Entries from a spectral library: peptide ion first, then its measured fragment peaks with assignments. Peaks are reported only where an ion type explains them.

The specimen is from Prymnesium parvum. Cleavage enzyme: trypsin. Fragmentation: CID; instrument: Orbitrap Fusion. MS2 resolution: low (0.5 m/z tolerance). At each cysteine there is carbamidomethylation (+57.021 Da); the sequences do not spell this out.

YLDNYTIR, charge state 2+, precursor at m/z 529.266
894.43(6%) y7,
883.38(4%) b7,
781.41(100%) y6,
770.37(2%) b6,
669.34(6%) b5,
666.40(13%) y5,
552.31(6%) y4,
520.21(18%) precursor-H2O²⁺,
506.23(9%) b4,
489.19(2%) b4-NH3,
392.15(8%) b3,
389.24(21%) y3,
288.22(5%) y2,
277.11(32%) b2,
249.14(47%) a2,
175.20(7%) y1
Probability correct: 99%